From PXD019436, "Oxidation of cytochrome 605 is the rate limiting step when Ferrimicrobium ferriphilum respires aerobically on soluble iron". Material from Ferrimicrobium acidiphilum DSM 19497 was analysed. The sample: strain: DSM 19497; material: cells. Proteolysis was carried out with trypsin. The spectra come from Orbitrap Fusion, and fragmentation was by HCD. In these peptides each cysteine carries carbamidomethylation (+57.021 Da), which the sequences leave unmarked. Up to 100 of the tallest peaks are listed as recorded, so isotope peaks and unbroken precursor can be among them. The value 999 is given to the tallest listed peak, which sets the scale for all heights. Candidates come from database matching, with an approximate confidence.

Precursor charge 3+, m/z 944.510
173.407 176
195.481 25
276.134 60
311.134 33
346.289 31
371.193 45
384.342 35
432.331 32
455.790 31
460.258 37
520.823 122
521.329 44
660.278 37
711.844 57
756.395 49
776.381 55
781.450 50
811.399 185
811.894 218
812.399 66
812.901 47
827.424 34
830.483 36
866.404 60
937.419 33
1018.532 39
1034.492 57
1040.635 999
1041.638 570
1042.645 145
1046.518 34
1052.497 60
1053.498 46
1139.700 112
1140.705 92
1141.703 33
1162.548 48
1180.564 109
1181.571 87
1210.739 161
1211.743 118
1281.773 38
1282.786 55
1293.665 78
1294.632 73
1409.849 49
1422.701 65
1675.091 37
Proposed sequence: FQALDQYSVQIEQAAVPLLQTEVLK
Assignment confidence: high
PTMs: none; Chemical formula: C129H207N31O40; Bonds covered: 12 of 24; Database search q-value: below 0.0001; From protein: FMN-binding domain protein (FEAC_11790, A0A0D8FUT5); Measured neutral mass: 2830.508 Da; Order taken from the database: F1-Q2, A3-L4, D5-Y7, S8-V9, P17-L18, L19-K25
Explained peaks: 276.134 [b2] | 371.193 [internal-QIE] | 460.258 [b4] | 520.823 [y9++] | 521.329 [y9++ isotope] | 830.483 [y7] | 866.404 [b7] | 1034.492 [b9-H2O] | 1040.635 [y9] | 1041.638 [y9 isotope] | 1042.645 [y9 2nd isotope] | 1052.497 [b9] | 1053.498 [b9 isotope] | 1139.700 [y10] | 1140.705 [y10 isotope] | 1141.703 [y10 2nd isotope] | 1162.548 [b10-H2O] | 1180.564 [b10] | 1181.571 [b10 isotope] | 1210.739 [y11] | 1211.743 [y11 isotope] | 1281.773 [y12] | 1282.786 [y12 isotope] | 1293.665 [b11] | 1409.849 [y13] | 1422.701 [b12]